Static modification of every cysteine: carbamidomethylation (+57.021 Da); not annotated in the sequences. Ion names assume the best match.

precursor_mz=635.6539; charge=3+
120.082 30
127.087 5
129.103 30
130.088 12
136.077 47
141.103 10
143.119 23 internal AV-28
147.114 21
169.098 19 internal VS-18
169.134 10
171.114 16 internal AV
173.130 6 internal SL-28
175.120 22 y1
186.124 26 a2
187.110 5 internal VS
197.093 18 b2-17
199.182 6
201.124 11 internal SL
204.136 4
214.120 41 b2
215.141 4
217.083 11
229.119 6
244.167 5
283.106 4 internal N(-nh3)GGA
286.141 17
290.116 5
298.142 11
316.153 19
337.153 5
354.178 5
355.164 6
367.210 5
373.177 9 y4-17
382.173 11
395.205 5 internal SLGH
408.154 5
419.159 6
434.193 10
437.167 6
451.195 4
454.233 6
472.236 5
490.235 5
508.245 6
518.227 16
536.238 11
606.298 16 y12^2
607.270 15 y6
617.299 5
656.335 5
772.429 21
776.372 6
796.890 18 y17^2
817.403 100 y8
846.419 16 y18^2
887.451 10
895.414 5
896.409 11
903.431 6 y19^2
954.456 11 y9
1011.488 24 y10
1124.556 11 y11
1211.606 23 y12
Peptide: VNVN(-nh3)GGAVSLGHPLGCSGAR [likely, 70%]; else anything else [unlikely, 30%]
Neutral mass: 1903.940 Da

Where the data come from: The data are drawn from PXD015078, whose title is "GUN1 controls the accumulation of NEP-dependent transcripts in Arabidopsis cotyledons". Origin (species): Arabidopsis thaliana. Digestion: trypsin. Run on Q Exactive.